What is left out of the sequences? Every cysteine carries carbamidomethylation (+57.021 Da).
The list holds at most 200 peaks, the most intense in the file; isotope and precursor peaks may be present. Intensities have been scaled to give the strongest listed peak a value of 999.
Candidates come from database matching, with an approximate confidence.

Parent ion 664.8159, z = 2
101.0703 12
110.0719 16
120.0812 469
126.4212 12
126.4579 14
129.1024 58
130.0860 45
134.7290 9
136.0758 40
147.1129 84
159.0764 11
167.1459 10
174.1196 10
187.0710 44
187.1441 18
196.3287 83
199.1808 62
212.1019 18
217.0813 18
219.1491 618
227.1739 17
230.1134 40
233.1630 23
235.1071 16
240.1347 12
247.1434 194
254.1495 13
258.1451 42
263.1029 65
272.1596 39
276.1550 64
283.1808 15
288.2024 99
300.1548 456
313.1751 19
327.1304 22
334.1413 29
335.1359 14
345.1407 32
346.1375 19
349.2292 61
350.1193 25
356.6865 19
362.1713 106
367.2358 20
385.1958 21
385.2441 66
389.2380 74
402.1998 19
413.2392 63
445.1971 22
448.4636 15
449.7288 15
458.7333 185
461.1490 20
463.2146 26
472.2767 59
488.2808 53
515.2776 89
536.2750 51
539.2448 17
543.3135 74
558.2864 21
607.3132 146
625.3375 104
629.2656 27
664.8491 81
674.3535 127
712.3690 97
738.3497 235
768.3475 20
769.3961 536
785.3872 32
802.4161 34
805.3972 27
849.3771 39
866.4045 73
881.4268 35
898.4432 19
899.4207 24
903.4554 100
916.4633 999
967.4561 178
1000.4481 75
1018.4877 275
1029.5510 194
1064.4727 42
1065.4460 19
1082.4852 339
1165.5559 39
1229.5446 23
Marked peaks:
m/z 219.1491: a2
m/z 120.0812: F immonium
m/z 1082.4852: y9
m/z 1018.4877: y9-CH4SO
m/z 738.3497: y6
m/z 247.1434: b2
m/z 967.4561: y8
m/z 607.3132: y5
m/z 674.3535: y6-CH4SO
m/z 362.1713: b3
m/z 903.4554: y8-CH4SO
m/z 147.1129: y1
m/z 389.2380: y3
m/z 543.3135: y5-CH4SO
m/z 866.4045: y7
m/z 276.1550: y2
m/z 472.2767: y4-CH4SO
m/z 129.1024: y1-H2O
m/z 536.2750: y4
m/z 130.0860: y1-NH3
m/z 1064.4727: y9-H2O
m/z 258.1451: y2-H2O
m/z 849.3771: y7-NH3
m/z 1165.5559: y10-CH4SO
m/z 802.4161: y7-CH4SO
m/z 345.1407: int(DTQ)
m/z 463.2146: b4
m/z 350.1193: int(MAM[Oxidation])
m/z 1229.5446: y10
m/z 327.1304: int(DTQ-H2O)
m/z 1065.4460: y9-NH3
m/z 101.0703: Q immonium
Candidate peptides:
  VFDTQMAM[Oxidation]IEK (secure)
Formula: C57H93N13O19S2 | Precursor mass error: +1.5 ppm | Matched intensity: 47% | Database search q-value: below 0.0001 | Source protein: Isoleucine--tRNA ligase, cytoplasmic (SMACR_07812, A0A8S8ZH26) | Species: Sordaria macrospora | Observed mass: 1327.617 Da
Likely co-fragmented peptide: ADLIFGSHAELR/2 at m/z 664.85, with b2 187.0710, y2 288.2024, b3 300.1548, b4 413.2392, y4 488.2808, y5 625.3375, y6 712.3690, y7 769.3961, y8 916.4633, y9 1029.5510

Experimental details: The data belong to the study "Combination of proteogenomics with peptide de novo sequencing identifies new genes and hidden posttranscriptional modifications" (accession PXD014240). The sample material stems from Sordaria macrospora. The sample: strain: R19027 (wild type); genotype: wild type; genome: PRJNA391581; material: mycelium; time: 7 days; medium: BMM liquid medium; method: trypsin digestion, pH 8. Digestion enzyme: trypsin.